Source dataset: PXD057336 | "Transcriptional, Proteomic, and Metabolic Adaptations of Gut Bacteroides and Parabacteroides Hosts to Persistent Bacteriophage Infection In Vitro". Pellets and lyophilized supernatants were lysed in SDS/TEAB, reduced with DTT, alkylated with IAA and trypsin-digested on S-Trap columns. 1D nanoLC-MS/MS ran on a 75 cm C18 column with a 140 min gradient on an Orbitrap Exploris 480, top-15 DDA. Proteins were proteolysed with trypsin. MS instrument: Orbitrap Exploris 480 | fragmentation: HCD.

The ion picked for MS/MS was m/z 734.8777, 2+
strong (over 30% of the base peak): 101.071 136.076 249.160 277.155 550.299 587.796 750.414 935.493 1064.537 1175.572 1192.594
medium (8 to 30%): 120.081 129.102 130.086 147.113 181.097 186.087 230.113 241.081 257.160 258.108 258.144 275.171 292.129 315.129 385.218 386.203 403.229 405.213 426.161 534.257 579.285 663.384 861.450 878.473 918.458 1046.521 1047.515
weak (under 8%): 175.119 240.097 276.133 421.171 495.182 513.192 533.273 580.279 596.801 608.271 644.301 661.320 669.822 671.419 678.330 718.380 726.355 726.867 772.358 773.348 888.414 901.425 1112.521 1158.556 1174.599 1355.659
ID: LYQEGQSLFQQK
Estimated probability: 99%
Elemental formula: C66H101N17O21; Mass error: +3.4 ppm; Intensity explained: 88%; Cleavages seen: 11 of 11
Ions assigned: imm. Q (101.071), imm. F (120.081), y1-H2O (129.102), y1-NH3 (130.086), imm. Y (136.076), y1 (147.113), internal GQ (186.087), internal QE-CO (230.113), internal QE-H2O (240.097), a2 (249.160), y2-H2O (257.160), internal QE (258.108), y2-NH3 (258.144), y2 (275.171), internal FQ (276.133), b2 (277.155), internal YQ (292.129), internal QEG (315.129), y3-H2O (385.218), y3-NH3 (386.203), y3 (403.229), b3 (405.213), internal YQE (421.171), y4-NH3 (533.273), b4 (534.257), y4 (550.299), y10-H2O++ (587.796), y10++ (596.801), y5 (663.384), y11-NH3++ (669.822), y11++ (678.330), parent-NH3++ (726.355), y6 (750.414), y7-NH3 (861.450), y7 (878.473), y8 (935.493), y9-H2O (1046.521), y9-NH3 (1047.515), y9 (1064.537), y10-NH3 (1175.572), y10 (1192.594), y11 (1355.659)